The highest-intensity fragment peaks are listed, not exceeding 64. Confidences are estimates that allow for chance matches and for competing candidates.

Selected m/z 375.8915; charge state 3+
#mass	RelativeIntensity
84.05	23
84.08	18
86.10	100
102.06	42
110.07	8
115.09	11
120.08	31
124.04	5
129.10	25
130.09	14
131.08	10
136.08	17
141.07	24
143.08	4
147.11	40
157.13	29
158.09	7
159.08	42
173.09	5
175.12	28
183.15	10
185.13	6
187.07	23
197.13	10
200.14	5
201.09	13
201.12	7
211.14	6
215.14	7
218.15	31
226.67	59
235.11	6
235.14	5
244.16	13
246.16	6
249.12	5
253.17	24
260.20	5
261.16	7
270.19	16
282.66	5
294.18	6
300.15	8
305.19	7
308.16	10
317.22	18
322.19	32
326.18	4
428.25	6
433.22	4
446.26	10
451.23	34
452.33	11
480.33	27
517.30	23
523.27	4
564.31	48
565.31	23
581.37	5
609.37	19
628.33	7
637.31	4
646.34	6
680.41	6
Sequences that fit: {"LRPLEAEVAK": "very strong, 99%"}
Formula: C50H88N14O15
Matched intensity: 49%
Bonds covered: 7 of 9
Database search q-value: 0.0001
Precursor neutral mass: 1124.653 Da
Matched peaks:
84.05 E-18 immonium
84.08 K-17 immonium
86.10 L/I immonium
102.06 E immonium
129.10 y1-18
130.09 y1-17
147.11 y1
175.12 b3-18^2
200.14 y2-18
201.12 y2-17
218.15 y2
253.17 b2-17
270.19 b2
300.15 internal-AEV
305.19 b5^2
317.22 y3
428.25 y4-18
446.26 y4
452.33 a4
480.33 b4
517.30 y5
581.37 a5
609.37 b5
628.33 y6-18
646.34 y6
680.41 b6

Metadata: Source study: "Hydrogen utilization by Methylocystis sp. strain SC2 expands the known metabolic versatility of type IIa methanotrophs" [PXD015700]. Sample: Methylocystis hydrogenophila. The sample: strain: SC2; material: cells. Digestion of the proteins employed trypsin. What were the spectra measured on? Q Exactive.